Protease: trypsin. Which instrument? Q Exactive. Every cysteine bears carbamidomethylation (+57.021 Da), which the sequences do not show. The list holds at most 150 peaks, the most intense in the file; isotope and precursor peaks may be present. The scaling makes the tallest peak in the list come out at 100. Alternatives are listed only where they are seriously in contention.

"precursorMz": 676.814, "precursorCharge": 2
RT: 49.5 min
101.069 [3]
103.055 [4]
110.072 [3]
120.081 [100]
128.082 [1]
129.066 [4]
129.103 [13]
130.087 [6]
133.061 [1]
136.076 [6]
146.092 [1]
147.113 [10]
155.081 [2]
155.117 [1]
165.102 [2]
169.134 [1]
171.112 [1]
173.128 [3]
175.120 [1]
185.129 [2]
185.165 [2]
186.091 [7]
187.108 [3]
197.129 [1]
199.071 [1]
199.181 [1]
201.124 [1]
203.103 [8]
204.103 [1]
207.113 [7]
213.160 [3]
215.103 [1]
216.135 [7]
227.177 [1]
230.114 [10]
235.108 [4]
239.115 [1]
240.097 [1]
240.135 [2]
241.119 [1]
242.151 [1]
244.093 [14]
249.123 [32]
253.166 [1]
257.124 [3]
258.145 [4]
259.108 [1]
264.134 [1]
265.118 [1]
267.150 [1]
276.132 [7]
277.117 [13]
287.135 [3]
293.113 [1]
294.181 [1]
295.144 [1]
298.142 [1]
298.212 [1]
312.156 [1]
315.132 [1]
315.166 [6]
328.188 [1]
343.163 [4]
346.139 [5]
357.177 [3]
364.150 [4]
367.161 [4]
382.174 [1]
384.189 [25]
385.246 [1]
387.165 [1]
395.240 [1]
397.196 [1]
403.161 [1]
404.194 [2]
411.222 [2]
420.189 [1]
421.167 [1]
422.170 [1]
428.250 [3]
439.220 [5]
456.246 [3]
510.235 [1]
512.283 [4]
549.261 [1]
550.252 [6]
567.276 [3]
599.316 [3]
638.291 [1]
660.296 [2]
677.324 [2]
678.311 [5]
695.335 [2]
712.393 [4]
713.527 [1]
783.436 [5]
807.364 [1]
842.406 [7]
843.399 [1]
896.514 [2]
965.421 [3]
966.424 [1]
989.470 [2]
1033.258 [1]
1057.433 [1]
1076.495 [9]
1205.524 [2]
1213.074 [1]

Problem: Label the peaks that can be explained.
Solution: 147.113: y1; 439.220: y3; 567.276: y4; 695.335: y5; 842.406: y6; 989.470: y7; 1076.495: y8; 277.117: b2; 364.150: b3; 129.103: y1-H2O; 130.087: y1-NH3; 258.145: y2-H2O; 549.261: y4-H2O; 550.252: y4-NH3; 259.108: b2-H2O; 346.139: b3-H2O; 249.123: a2; 207.113: SF-CO internal; 235.108: SF internal; 257.124: QQ internal; 265.118: YE-CO internal; 267.150: FF-CO internal; 276.132: FQ internal; 293.113: YE internal; 295.144: FF internal; 382.174: SFF internal; 404.194: FQQ internal; 420.189: QQY internal; 510.235: SFFQ internal; 101.069: Q immonium; 120.081: F immonium; 136.076: Y immonium

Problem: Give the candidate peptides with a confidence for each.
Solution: FESFFQQYEK (prob. 0.99)

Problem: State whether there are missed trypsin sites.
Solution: None.

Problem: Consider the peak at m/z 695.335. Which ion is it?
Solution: m/z 695.335 is y5: the last 5 residues (QQYEK), charge 1+.

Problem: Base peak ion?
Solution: The m/z 120.081 peak is F immonium, meaning the immonium ion of phenylalanine.